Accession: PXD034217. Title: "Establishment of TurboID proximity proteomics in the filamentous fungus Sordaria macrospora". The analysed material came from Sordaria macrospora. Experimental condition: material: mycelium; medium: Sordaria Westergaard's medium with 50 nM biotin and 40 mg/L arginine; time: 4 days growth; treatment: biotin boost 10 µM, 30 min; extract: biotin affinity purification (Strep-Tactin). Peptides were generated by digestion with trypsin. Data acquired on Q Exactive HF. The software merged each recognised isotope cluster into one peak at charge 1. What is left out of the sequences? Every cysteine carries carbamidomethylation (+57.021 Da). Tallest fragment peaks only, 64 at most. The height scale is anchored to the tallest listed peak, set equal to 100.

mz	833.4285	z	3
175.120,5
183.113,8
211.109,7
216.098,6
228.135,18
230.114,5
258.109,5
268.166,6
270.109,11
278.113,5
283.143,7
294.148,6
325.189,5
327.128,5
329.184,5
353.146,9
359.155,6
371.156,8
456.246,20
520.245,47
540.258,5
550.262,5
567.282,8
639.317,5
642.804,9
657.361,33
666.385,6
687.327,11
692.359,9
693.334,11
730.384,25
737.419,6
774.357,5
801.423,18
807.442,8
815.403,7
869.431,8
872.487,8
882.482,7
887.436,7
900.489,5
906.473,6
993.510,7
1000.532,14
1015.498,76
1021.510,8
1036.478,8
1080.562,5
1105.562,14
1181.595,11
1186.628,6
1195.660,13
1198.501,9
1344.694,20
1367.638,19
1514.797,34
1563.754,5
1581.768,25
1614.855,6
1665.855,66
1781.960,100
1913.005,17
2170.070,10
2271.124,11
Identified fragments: b(2)-NH3 at 211.109 | b(2) at 228.135 | internal TGA at 230.114 | internal GAE at 258.109 | internal PAV at 268.166 | internal PGQ at 283.143 | internal PAVG at 325.189 | b(3) at 329.184 | internal TGAE at 359.155 | y(6) at 657.361 | y(15)++ at 807.442 | y(8) at 872.487 | y(17)-H2O++ at 882.482 | y(9) at 1000.532 | y(19)++ at 1021.510 | y(10) at 1186.628 | y(12) at 1344.694 | y(14) at 1514.797 | y(17) at 1781.960 | y(18) at 1913.005 | y(21) at 2170.070 | y(22) at 2271.124
Candidates: {"LNTGAEMPAVGLGTWQSKPGQVEK": "very strong"}
Elemental formula: C109H176N30O35S | Error: +0.1 ppm | Share of listed intensity explained: 38% | Backbone bonds with an ion: 12 of 23 | Species: Sordaria macrospora | Observed mass: 2497.264 Da